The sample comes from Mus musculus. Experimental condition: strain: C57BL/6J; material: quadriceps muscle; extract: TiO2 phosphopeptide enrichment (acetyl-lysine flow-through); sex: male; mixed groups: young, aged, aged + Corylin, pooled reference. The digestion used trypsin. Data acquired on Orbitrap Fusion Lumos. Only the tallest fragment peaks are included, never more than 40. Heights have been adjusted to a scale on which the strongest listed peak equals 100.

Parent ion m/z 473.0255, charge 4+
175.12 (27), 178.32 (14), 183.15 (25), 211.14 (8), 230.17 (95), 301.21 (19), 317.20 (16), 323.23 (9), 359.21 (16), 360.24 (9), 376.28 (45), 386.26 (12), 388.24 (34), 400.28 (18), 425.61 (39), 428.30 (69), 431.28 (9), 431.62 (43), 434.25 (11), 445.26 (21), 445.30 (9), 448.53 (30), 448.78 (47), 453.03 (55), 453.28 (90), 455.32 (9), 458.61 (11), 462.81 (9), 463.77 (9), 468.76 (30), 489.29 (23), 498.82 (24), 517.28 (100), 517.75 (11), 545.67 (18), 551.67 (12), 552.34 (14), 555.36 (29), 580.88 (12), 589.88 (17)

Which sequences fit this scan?
1) [TMT6plex]-SAEPPRS[Phospho]PLLK[TMT6plex]R: firm

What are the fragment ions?
175.12 y1, 230.17 cleaved tag, 317.20 b1, 323.23 y3++, 360.24 a2, 388.24 b2, 428.30 y5++, 434.25 b6++, 448.53 precursor-H3PO4++++, 448.78 precursor-H3PO4++++ 13C, 462.81 y6-H3PO4++, 468.76 b7-H3PO4++, 489.29 a3, 517.28 b3, 517.75 b7++

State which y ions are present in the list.
y1, y3 and y5.

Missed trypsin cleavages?
2 (after R6 and K11).

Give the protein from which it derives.
Microtubule-associated serine/threonine-protein kinase 4 (Mast4, Q811L6), residues 1430 to 1441 (not unique: other genes encoding it, 2).